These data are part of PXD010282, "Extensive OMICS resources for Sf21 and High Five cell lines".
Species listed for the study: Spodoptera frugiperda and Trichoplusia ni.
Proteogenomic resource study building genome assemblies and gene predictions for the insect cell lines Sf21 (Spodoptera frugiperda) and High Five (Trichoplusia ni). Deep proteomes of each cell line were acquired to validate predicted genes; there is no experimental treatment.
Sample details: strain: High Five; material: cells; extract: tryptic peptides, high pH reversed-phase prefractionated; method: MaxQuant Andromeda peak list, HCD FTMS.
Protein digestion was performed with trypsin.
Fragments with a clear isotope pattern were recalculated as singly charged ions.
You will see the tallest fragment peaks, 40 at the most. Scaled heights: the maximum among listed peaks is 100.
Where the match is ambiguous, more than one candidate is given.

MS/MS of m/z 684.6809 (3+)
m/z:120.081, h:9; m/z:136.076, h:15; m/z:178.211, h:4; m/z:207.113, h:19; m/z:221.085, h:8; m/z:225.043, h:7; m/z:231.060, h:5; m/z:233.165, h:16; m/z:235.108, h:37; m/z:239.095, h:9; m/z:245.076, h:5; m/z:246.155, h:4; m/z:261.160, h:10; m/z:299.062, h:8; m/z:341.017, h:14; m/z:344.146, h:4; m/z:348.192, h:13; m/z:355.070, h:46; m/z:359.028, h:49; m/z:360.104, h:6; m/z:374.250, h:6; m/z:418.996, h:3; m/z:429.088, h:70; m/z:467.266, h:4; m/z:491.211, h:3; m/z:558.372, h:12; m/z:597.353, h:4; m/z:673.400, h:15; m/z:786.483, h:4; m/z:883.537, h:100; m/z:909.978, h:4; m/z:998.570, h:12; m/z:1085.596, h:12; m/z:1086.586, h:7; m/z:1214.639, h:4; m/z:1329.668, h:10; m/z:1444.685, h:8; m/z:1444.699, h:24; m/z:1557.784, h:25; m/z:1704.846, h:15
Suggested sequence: YALFLDDESDPLDALKAR
Probability: 0.99
Modifications: none
Elemental formula: C92H142N22O31
Precursor error: -0.1 ppm
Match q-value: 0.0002
Identified fragments: 246.155 (y2); 374.250 (y3); 558.372 (y5); 673.400 (y6); 786.483 (y7); 883.537 (y8); 998.570 (y9); 1085.596 (y10); 1214.639 (y11); 1329.668 (y12); 1444.685 (y13); 1557.784 (y14); 1704.846 (y15); 235.108 (b2); 348.192 (b3); 207.113 (a2); 231.060 (int(DD)); 233.165 (int(LF-CO)); 245.076 (int(DE)); 261.160 (int(LF)); 344.146 (int(LDD)); 360.104 (int(DDE)); 491.211 (int(FLDD)); 120.081 (F immonium); 136.076 (Y immonium)